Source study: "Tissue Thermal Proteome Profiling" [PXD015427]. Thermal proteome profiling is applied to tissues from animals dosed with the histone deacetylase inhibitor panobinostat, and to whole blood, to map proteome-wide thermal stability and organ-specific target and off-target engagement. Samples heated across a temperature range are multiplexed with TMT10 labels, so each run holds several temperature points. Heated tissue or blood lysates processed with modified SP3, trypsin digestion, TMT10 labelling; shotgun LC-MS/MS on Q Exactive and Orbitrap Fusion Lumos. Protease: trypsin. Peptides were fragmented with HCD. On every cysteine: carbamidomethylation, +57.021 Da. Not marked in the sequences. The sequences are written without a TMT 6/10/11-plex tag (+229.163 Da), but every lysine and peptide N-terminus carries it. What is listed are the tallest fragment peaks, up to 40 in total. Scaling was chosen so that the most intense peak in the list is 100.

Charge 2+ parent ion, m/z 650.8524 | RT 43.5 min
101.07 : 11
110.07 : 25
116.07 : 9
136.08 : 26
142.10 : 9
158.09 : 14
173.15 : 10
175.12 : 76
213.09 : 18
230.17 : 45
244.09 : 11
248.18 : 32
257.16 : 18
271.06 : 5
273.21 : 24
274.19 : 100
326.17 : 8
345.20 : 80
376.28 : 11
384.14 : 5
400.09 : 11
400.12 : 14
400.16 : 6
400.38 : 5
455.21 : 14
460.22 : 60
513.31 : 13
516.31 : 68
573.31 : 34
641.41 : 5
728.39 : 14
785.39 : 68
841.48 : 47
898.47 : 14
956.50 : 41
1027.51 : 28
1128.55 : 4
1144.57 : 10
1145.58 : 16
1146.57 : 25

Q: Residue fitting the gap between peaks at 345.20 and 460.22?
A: Here the gap is 115.02, a match for aspartate (D) with its residue mass of 115.03.

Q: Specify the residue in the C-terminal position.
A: The residue is arginine (R).

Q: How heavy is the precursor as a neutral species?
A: The calculation (m/z − 1.00728) × 2 returns 1299.690 Da.

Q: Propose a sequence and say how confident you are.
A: {"N(+0.98)DIPDLEVR": 0.99}

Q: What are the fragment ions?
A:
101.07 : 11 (?)
110.07 : 25 (?)
116.07 : 9 (?)
136.08 : 26 (?)
142.10 : 9 (?)
158.09 : 14 (y1-NH3)
173.15 : 10 (?)
175.12 : 76 (y1)
213.09 : 18 (int(PD))
230.17 : 45 (cleaved tag)
244.09 : 11 (?)
248.18 : 32 (?)
257.16 : 18 (y2-NH3)
271.06 : 5 (?)
273.21 : 24 (?)
274.19 : 100 (y2)
326.17 : 8 (int(DIP))
345.20 : 80 (b1)
376.28 : 11 (?)
384.14 : 5 (?)
400.09 : 11 (?)
400.12 : 14 (?)
400.16 : 6 (?)
400.38 : 5 (?)
455.21 : 14 (int(PDLE))
460.22 : 60 (b2)
513.31 : 13 (?)
516.31 : 68 (y4)
573.31 : 34 (b3)
641.41 : 5 (?)
728.39 : 14 (y6)
785.39 : 68 (b5)
841.48 : 47 (y7)
898.47 : 14 (b6)
956.50 : 41 (y8)
1027.51 : 28 (b7)
1128.55 : 4 (?)
1144.57 : 10 (?)
1145.58 : 16 (?)
1146.57 : 25 (?)

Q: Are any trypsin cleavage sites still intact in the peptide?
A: No missed sites.